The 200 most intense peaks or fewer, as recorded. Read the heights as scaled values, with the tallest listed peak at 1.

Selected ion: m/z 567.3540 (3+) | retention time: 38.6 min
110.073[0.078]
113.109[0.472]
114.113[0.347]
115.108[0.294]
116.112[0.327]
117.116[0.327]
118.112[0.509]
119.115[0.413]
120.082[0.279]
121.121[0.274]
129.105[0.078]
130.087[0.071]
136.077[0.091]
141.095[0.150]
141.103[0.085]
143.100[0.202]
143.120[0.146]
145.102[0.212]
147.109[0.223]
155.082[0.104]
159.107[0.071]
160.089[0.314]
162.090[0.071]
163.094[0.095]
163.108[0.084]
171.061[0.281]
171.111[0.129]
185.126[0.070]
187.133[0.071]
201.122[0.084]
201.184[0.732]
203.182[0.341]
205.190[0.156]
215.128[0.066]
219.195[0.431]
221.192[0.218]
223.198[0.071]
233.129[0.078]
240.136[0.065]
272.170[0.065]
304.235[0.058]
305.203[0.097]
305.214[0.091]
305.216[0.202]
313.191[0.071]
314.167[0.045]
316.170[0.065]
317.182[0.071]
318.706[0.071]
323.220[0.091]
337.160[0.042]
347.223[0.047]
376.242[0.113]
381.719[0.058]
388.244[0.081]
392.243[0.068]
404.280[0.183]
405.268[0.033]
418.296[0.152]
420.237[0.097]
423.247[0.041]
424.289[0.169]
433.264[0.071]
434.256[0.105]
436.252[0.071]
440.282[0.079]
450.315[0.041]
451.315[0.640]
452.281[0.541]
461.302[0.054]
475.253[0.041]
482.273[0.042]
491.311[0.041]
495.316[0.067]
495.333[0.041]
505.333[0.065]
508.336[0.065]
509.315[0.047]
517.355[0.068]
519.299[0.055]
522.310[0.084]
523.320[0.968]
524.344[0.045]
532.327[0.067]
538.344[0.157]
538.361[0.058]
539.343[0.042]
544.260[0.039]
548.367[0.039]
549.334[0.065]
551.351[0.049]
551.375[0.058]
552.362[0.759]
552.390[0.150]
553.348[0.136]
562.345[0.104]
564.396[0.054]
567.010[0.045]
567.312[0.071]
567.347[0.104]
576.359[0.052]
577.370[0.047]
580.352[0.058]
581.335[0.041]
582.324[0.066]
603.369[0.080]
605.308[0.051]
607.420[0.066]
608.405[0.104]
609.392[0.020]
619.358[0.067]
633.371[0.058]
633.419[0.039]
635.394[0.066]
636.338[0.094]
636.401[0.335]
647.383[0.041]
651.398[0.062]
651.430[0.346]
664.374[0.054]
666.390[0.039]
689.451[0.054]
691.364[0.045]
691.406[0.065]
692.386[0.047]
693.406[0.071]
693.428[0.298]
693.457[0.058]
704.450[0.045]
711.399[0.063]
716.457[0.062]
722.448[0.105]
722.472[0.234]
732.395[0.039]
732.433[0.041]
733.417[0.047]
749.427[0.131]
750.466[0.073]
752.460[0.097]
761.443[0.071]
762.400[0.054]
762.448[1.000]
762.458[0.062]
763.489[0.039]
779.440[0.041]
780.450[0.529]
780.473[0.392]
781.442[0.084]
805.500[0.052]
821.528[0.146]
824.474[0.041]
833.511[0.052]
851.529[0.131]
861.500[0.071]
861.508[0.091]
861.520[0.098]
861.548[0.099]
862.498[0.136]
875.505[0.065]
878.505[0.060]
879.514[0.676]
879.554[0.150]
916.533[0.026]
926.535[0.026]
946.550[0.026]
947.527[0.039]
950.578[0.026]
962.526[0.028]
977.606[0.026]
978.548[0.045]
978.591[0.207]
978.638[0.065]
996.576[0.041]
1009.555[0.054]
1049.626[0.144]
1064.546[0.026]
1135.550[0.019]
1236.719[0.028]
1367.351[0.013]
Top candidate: (itraq8)-FALGSVVAVTK(itraq8), confident, 99%
Elemental formula: C65[13C]14H134N18[15N]2O20
Error: -5.4 ppm
Backbone bonds with an ion: 10 of 10
Species: Mus musculus
Precursor neutral mass: 1699.040 Da
Order not fixed by the main ion series: none
Ions assigned: {"113.109": "reporter", "114.113": "reporter", "115.108": "reporter", "116.112": "reporter", "117.116": "reporter", "118.112": "reporter", "119.115": "reporter", "121.121": "reporter", "171.111": "internal LG", "201.122": "internal VT", "305.214": "whole tag", "424.289": "a1", "451.315": "y1", "452.281": "b1", "495.316": "a2", "523.320": "b2", "552.362": "y2", "608.405": "a3", "633.419": "y3-H2O", "636.401": "b3", "651.430": "y3", "693.428": "b4", "704.450": "y4-H2O", "722.472": "y4", "752.460": "a5", "762.448": "b5-H2O", "780.450": "b5", "821.528": "y5", "851.529": "a6", "861.508": "b6-H2O", "879.514": "b6", "978.591": "b7", "1049.626": "b8"}

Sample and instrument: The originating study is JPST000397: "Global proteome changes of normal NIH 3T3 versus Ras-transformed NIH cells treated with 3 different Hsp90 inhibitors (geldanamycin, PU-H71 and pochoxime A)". Sample species: Mus musculus. Conditions of this sample: material: cultured fibroblast cells; time: 24 h treatment; medium: DMEM with 10% fetal bovine serum; mixed in run: normal NIH-3T3 and Ras-transformed NIH-3T3 cells treated with vehicle (DMSO), geldanamycin, PU-H71 or pochoxime A. Proteins were digested with trypsin. The instrument in this experiment was TripleTOF 5600.